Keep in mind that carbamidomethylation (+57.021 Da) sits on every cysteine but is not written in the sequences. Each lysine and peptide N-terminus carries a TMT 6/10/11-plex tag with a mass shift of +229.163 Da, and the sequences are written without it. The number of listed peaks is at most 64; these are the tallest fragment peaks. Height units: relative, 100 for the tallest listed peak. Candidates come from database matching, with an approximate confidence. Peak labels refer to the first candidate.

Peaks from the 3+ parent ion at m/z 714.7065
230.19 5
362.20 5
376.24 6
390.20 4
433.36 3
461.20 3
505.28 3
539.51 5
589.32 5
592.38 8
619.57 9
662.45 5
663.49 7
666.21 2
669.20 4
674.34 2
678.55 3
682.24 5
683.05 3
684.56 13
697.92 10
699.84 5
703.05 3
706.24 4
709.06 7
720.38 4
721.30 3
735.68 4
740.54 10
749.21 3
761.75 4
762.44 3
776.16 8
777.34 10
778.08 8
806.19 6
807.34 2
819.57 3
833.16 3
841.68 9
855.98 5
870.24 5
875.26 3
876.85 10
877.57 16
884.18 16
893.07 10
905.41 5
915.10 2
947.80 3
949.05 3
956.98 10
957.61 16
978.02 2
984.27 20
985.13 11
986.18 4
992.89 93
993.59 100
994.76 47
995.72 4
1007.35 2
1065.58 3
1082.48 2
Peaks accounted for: 376.24: y1 | 505.28: y2 | 592.38: y3 | 663.49: y4 | 720.38: y5 | 539.51: y6^2 | 619.57: y7^2 | 777.34: y10^2 | 841.68: y11^2 | 876.85: y12^2 | 390.20: b1 | 461.20: b2 | 589.32: b3 | 905.41: b6 | 1065.58: b7 | 740.54: b9^2 | 776.16: b10^2 | 819.57: b11^2 | 884.18: b12^2 | 362.20: a1 | 433.36: a2
Shortlist:
  CAQGCVCKGASEK | near certain, 99%
Modified residues: only the fixed ones | Calculated mass: 2141.1000 Da | Precursor error: -1.1 ppm | Share of listed intensity explained: 23% | Bond coverage: 10 of 12 | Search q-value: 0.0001 | Neutral mass: 2141.098 Da

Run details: The sample material stems from Homo sapiens. Digestion protease: trypsin. Data were collected with CID fragmentation on Orbitrap Fusion Lumos. Fragment m/z values are accurate only to about 0.5.